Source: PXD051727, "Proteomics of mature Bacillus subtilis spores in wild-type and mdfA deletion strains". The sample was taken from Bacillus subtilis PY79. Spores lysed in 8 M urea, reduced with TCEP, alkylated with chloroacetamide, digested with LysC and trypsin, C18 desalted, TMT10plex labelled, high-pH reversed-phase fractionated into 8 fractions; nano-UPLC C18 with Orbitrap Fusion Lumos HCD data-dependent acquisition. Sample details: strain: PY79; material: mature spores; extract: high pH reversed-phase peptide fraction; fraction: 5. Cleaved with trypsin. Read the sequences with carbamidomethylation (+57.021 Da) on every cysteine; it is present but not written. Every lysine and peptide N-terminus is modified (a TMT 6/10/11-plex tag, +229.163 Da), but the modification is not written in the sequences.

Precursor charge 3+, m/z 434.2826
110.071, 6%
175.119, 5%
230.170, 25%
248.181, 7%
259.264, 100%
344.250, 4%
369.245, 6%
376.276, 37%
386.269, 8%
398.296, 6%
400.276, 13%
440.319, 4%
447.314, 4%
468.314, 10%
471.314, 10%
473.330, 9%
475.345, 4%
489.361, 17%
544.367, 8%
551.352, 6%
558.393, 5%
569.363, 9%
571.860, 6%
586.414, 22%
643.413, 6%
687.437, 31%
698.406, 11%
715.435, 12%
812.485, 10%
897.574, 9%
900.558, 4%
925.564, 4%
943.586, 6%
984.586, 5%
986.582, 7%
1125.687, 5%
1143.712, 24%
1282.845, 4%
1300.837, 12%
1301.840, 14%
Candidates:
* RVTEPLK (confident, 98%)
Chemical formula: C53[13C]8H107N13[15N]2O15 | Calculated mass: 1299.8280 Da | Backbone bonds with an ion: 4 of 6 | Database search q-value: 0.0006 | Source protein: 3-phosphoshikimate 1-carboxyvinyltransferase (aroA, P20691) | Location: 123-129 | Taxon: Bacillus subtilis | Precursor neutral mass: 1299.826 Da
Annotated peaks: 376.276 -> y1 | 489.361 -> y2 | 586.414 -> y3 | 386.269 -> b1 | 715.435 -> b4 | 812.485 -> b5 | 925.564 -> b6 | 468.314 -> b2-NH3 | 569.363 -> b3-NH3 | 698.406 -> b4-NH3 | 558.393 -> a3 | 687.437 -> a4 | 897.574 -> a6 | 1300.837 -> prec | 230.170 -> tag ion | 1301.840 -> prec+i